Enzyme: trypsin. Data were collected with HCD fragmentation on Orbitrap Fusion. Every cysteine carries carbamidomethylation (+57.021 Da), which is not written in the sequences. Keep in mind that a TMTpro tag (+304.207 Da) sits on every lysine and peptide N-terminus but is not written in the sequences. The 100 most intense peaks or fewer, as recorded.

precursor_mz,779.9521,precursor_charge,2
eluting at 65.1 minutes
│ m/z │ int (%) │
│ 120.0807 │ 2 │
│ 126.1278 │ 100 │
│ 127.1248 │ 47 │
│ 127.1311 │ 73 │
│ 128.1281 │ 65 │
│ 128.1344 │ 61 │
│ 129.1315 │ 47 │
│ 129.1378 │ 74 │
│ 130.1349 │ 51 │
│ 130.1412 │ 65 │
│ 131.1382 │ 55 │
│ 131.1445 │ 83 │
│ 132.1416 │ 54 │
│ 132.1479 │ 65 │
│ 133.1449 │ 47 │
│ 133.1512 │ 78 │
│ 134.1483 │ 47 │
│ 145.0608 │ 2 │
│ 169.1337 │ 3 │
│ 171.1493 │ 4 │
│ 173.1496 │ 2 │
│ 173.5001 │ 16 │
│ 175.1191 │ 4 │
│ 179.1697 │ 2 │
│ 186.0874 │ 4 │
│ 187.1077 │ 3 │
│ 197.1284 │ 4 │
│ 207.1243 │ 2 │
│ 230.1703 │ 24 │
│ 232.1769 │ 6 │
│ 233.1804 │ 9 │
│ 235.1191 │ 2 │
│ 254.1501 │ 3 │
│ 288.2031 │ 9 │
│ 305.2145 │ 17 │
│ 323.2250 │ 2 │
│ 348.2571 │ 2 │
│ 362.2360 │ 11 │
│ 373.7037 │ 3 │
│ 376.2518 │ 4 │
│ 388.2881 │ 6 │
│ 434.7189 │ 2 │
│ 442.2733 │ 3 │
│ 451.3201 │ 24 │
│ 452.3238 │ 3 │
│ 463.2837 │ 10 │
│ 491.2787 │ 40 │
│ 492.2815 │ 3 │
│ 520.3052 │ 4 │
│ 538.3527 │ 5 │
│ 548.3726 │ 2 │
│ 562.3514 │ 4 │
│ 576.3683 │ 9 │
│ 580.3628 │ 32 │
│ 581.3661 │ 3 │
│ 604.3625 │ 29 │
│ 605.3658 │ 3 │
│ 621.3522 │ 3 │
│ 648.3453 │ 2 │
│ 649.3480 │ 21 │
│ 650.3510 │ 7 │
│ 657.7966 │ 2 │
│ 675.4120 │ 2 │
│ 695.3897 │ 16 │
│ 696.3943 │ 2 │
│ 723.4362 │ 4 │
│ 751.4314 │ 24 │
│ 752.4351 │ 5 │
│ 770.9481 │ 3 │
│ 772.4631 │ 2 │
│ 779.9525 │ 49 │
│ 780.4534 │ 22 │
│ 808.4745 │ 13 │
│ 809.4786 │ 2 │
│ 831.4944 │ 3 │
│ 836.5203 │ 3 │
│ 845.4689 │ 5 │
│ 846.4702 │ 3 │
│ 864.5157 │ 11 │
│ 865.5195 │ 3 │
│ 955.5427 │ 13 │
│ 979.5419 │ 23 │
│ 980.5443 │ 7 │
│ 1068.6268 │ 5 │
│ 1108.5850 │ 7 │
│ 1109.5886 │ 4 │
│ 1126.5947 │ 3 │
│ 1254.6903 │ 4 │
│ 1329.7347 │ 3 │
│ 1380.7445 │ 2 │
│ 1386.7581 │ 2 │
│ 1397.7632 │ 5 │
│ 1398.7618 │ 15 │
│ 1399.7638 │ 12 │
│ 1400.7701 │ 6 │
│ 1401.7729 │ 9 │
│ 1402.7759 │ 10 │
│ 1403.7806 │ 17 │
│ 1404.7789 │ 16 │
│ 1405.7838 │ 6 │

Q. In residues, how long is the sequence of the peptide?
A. The peptide has 8 residues.

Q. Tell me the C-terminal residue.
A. The residue is lysine (K).

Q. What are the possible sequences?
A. GEIFLDEK
Chance of being right: 0.99
Next best: n/a

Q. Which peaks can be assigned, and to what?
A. y1 = 451.3201, y2 = 580.3628, y3 = 695.3897, y4 = 808.4745, y5 = 955.5427, y6 = 1068.6268, b1 = 362.2360, b2 = 491.2787, b3 = 604.3625, b4 = 751.4314, b5 = 864.5157, b6 = 979.5419, b7 = 1108.5850, y2-H2O = 562.3514, a2 = 463.2837, a3 = 576.3683, a4 = 723.4362, a5 = 836.5203, p-H2O++ = 770.9481, p++ = 779.9525, Imm-F = 120.0807, whole tag = 305.2145, tag reporter = 126.1278, tag reporter = 127.1248, tag reporter = 127.1311, tag reporter = 128.1281, tag reporter = 128.1344, tag reporter = 129.1315, tag reporter = 129.1378, tag reporter = 130.1349, tag reporter = 130.1412, tag reporter = 131.1382, tag reporter = 131.1445, tag reporter = 132.1416, tag reporter = 132.1479, tag reporter = 133.1449, tag reporter = 133.1512, tag reporter = 134.1483, y1 13C = 452.3238, b2 13C = 492.2815, y2 13C = 581.3661, b3 13C = 605.3658, y3 13C = 696.3943, b4 13C = 752.4351, p++ 13C = 780.4534, y4 13C = 809.4786, b5 13C = 865.5195, b6 13C = 980.5443, b7 13C = 1109.5886

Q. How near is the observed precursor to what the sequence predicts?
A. Theory gives m/z 779.9523; the error is then -0.2 ppm.

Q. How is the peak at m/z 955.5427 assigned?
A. You are looking at y5 at m/z 955.5427, which corresponds to the last 5 residues (FLDEK), charge 1+.